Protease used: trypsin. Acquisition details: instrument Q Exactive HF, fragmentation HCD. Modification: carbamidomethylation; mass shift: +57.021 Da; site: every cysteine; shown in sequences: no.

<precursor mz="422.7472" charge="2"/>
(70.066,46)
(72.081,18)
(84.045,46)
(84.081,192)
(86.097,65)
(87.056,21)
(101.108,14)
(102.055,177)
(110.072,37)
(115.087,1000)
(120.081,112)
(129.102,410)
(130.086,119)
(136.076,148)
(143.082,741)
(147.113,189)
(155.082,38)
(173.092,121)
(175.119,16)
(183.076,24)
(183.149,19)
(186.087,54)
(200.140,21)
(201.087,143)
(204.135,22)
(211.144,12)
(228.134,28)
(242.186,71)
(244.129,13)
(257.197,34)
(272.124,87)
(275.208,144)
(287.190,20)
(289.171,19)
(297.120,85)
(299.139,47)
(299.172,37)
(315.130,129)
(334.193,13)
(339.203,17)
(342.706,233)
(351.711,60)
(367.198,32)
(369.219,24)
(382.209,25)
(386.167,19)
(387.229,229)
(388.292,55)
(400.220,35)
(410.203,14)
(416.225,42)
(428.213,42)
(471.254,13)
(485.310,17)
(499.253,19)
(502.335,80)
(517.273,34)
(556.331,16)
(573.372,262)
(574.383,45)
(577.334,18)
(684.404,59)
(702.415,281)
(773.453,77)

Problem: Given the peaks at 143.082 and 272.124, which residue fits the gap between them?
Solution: The match is glutamate (E): gap 129.042, residue mass 129.043.

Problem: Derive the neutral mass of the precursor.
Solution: Mass (neutral) 843.480 Da, computed as (m/z − 1.00728) × 2.

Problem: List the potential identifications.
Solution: AAEANLKK
Match confidence: 99%

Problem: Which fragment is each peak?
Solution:
84.045 → immonium E-18
84.081 → immonium K-17
86.097 → immonium L/I
87.056 → immonium N
101.108 → immonium K
102.055 → immonium E
115.087 → a2
129.102 → y1-18
130.086 → y1-17
143.082 → b2
147.113 → y1
173.092 → internal AE-28
183.076 → internal AE-18
186.087 → internal AN
200.140 → internal NL-28
201.087 → internal AE
228.134 → internal NL
242.186 → internal LK
244.129 → a3
257.197 → y2-18
272.124 → b3
275.208 → y2
287.190 → y5^2+
297.120 → internal EAN-18
299.172 → internal ANL
315.130 → internal EAN
342.706 → y6-18^2+
351.711 → y6^2+
386.167 → internal AEAN
387.229 → y7^2+
388.292 → y3
428.213 → internal EANL
485.310 → y4-17
502.335 → y4
573.372 → y5
684.404 → y6-18
702.415 → y6
773.453 → y7

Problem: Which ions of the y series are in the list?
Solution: y1, y2, y3, y4, y5, y6 and y7.

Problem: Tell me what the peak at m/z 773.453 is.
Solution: The peak at m/z 773.453 is the ion y7, which here means the last 7 residues (AEANLKK), charge 1+.

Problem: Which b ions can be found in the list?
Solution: b2 and b3.